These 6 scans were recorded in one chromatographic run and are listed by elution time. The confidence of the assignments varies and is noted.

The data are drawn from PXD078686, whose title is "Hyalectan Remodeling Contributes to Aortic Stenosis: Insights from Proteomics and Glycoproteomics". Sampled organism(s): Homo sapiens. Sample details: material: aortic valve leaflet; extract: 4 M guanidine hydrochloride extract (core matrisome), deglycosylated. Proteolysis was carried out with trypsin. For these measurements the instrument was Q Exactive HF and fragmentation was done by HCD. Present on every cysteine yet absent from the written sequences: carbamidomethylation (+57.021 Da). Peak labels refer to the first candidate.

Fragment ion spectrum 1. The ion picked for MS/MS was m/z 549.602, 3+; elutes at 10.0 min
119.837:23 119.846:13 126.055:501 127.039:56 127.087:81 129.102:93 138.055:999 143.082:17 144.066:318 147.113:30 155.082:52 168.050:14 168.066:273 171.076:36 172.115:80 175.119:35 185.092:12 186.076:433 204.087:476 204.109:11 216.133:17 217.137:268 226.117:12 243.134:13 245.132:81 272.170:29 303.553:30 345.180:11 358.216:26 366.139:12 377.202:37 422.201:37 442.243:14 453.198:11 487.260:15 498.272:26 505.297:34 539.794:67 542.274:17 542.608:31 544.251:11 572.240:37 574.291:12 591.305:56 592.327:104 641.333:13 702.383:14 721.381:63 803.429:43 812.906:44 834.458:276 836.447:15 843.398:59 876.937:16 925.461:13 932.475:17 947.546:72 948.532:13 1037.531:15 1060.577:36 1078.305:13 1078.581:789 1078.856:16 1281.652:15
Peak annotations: 147.113 y1+, 377.202 y3+, 505.297 y4+, 592.327 y5+, 721.381 y6+, 834.458 y7+, 947.546 y8+, 245.132 b2+, 358.216 b3+, 487.260 b4+, 574.291 b5+, 702.383 b6+, 803.429 b7+, 932.475 b8+, 129.102 y1-H2O+, 217.137 a2+, 138.055 HexNAc fragment oxonium, 144.066 HexNAc fragment oxonium, 168.066 HexNAc-2H2O oxonium, 186.076 HexNAc-H2O oxonium, 204.087 HexNAc oxonium, 366.139 HexHexNAc oxonium, 539.794 Y0++, 641.333 Y1++, 1078.581 Y0+, 1281.652 Y1+, 216.133 int. SK, 243.134 int. LE, 345.180 int. ESK
Proposed peptide: MILESKTEK, carrying O-linked sugar of composition HexNAc2Hex1 (+568.212 Da) at an undetermined site (strong, 90%)
Precursor neutral mass: 1645.784 Da

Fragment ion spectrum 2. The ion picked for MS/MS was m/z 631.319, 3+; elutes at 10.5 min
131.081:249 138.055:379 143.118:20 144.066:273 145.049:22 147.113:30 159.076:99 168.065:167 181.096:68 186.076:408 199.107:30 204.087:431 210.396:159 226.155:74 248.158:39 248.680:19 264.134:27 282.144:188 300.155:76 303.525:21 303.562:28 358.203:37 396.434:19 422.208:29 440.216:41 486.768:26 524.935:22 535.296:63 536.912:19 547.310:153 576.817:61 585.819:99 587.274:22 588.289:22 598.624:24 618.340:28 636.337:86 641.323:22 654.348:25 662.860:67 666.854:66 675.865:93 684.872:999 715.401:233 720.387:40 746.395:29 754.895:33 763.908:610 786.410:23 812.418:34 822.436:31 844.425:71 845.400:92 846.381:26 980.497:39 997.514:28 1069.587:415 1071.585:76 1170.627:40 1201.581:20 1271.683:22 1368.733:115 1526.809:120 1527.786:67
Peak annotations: 147.113 y1+, 248.158 y2+, 547.310 y5+, 618.340 y6+, 715.401 y7+, 358.203 y7++, 844.425 y8+, 486.768 y9++, 1069.587 y10+, 535.296 y10++, 1170.627 y11+, 585.819 y11++, 1271.683 y12+, 636.337 y12++, 1368.733 y13+, 684.872 y13++, 720.387 y14++, 159.076 b2+, 812.418 b8+, 980.497 b10+, 576.817 y11-H2O++, 675.865 y13-H2O++, 440.216 b5-H2O+, 131.081 a2+, 138.055 HexNAc fragment oxonium, 144.066 HexNAc fragment oxonium, 168.065 HexNAc-2H2O oxonium, 186.076 HexNAc-H2O oxonium, 204.087 HexNAc oxonium, 763.908 Y0++, 1526.809 Y0+, 181.096 int. PT-H2O, 199.107 int. PT, 226.155 int. PK, 282.144 int. PTT-H2O, 300.155 int. PTT, 654.348 int. PTTPKE
Proposed peptide: SAPTTPKEPAPTTTK with O-linked sugar of composition HexNAc1Hex1 (+365.132 Da); the site is not settled (strong, 90%)
Precursor neutral mass: 1890.935 Da

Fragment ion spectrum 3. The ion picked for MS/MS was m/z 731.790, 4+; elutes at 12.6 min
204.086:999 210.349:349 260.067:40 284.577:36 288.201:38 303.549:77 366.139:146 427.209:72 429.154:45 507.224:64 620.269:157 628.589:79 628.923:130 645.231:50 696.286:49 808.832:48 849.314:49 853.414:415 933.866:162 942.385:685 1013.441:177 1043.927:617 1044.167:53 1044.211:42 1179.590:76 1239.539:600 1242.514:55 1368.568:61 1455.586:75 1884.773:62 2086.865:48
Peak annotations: 288.201 y2+, 853.414 y7+, 427.209 y7++, 1013.441 y8+, 507.224 y8++, 1239.539 y10+, 620.269 y10++, 1368.568 y11+, 1455.586 y12+, 429.154 b4+, 645.231 b6+, 204.086 HexNAc oxonium, 366.139 HexHexNAc oxonium, 628.589 Y0+++, 696.286 Y1+++, 942.385 Y0++, 1043.927 Y1++, 2086.865 Y1+, 628.923 Y0+++ iso1
Proposed peptide: GPNCSEPECPGNCHLR, glycosylated (about 1038 Da of glycan, composition uncertain), taking the precursor as the M+2 isotope peak (strong, 90%)
Precursor neutral mass: 2923.131 Da

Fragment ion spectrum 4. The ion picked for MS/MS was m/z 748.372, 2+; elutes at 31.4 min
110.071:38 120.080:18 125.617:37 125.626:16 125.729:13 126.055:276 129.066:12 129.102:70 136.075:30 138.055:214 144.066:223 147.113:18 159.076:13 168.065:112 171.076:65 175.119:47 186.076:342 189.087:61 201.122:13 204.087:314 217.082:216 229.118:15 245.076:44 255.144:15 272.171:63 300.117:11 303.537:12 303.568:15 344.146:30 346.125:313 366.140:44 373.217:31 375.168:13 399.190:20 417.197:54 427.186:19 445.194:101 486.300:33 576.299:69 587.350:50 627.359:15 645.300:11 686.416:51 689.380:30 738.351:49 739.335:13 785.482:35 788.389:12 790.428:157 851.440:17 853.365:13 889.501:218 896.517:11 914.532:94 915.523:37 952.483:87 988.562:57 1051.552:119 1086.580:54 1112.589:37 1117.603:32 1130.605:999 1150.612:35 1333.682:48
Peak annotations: 175.119 y1+, 272.171 y2+, 373.217 y3+, 486.300 y4+, 587.350 y5+, 686.416 y6+, 785.482 y7+, 914.532 y8+, 217.082 b2+, 346.125 b3+, 445.194 b4+, 645.300 b6+, 255.144 y2-NH3+, 896.517 y8-H2O+, 427.186 b4-H2O+, 189.087 a2+, 417.197 a4+, 138.055 HexNAc fragment oxonium, 144.066 HexNAc fragment oxonium, 168.065 HexNAc-2H2O oxonium, 186.076 HexNAc-H2O oxonium, 204.087 HexNAc oxonium, 366.140 HexHexNAc oxonium, 1130.605 Y0+, 1333.682 Y1+, 201.122 int. VT, 229.118 int. EV, 245.076 int. DE, 344.146 int. DEV
Proposed peptide: TDEVVTLTPR with O-linked sugar of composition HexNAc1Hex1 (+365.132 Da); the site is not settled (strong, 90%)
Precursor neutral mass: 1494.729 Da

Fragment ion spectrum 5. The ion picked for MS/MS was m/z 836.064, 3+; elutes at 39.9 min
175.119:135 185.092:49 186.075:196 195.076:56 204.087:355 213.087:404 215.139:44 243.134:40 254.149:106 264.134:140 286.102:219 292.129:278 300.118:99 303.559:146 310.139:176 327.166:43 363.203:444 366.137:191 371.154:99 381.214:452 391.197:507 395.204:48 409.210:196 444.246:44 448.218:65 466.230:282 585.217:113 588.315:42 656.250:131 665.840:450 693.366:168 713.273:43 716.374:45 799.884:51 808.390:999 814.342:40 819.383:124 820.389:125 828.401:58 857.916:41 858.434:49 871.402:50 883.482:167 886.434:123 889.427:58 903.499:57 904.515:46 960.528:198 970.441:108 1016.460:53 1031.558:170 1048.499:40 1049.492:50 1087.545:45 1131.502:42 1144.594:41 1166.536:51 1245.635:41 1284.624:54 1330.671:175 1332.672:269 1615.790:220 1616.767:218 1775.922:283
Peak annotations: no ion series assigned
Proposed peptide: unassigned
Precursor neutral mass: 2505.170 Da

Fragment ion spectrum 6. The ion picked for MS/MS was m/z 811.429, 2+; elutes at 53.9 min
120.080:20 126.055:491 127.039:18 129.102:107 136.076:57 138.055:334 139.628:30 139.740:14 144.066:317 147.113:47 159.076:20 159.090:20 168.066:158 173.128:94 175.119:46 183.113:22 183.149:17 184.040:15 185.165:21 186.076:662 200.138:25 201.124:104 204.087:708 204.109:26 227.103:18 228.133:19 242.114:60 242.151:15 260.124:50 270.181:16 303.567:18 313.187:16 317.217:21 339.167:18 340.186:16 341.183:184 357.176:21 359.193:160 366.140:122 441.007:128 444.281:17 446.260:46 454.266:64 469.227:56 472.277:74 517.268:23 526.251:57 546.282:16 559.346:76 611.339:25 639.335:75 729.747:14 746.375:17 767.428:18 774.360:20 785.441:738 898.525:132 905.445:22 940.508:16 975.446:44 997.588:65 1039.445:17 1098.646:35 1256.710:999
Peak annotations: 147.113 y1+, 317.217 y3+, 446.260 y4+, 559.346 y5+, 785.441 y7+, 898.525 y8+, 997.588 y9+, 1098.646 y10+, 159.076 b2+, 260.124 b3+, 359.193 b4+, 472.277 b5+, 940.508 b9+, 129.102 y1-H2O+, 767.428 y7-H2O+, 242.114 b3-H2O+, 341.183 b4-H2O+, 454.266 b5-H2O+, 444.281 a5+, 138.055 HexNAc fragment oxonium, 144.066 HexNAc fragment oxonium, 168.066 HexNAc-2H2O oxonium, 186.076 HexNAc-H2O oxonium, 204.087 HexNAc oxonium, 366.140 HexHexNAc oxonium, 1256.710 Y0+, 173.128 int. TV-CO, 183.113 int. TV-H2O, 201.124 int. TV, 227.103 int. PE, 340.186 int. IPE, 469.227 int. PEIE, 526.251 int. PEIEG, 639.335 int. PEIEGI
Proposed peptide: SATVIPEIEGIK and O-linked sugar of composition HexNAc1Hex1 (+365.132 Da), position not fixed by the fragments (strong, 90%)
Precursor neutral mass: 1620.843 Da